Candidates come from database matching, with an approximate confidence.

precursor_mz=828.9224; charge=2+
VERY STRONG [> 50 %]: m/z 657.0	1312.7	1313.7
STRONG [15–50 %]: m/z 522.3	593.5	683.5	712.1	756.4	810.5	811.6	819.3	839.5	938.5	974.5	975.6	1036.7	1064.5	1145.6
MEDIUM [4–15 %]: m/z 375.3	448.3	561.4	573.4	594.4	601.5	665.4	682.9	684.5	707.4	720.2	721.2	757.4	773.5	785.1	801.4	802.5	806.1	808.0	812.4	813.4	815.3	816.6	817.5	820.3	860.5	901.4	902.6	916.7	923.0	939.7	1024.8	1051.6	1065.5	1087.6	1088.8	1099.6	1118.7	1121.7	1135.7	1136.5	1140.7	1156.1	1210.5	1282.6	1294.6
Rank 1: DTQPQLFAYAFSLR
Estimated confidence: 99%
Modifications: none
Molecular formula: C77H113N19O22
Monoisotopic mass: 1655.8308 Da
Intensity explained: 55%
Cleavages seen: 8 of 13
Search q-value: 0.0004
Observed mass: 1655.830 Da
Peak identities: 657.0 y11^2+ | 1312.7 y11 | 1313.7 y11 isotope | 974.5 y8 | 756.4 y6 | 810.5 y7-NH3 | 593.5 y5 | 975.6 y8 isotope | 683.5 b6 | 522.3 y4 | 1064.5 b9 | 721.2 y12^2+ | 1087.6 y9 | 375.3 y3 | 901.4 b8 | 1282.6 b11 | 757.4 y6 isotope | 1088.8 y9 isotope | 594.4 y5 isotope | 1135.7 b10 | 665.4 b6-H2O | 1118.7 b10-NH3 | 1065.5 b9 isotope | 684.5 b6 isotope

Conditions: The study's record names Bathymodiolus thermophilus and Bathymodiolus azoricus. The sample: material: gill tissue. Proteins were subjected to digestion with trypsin. MS2 resolution: low (0.5 m/z tolerance).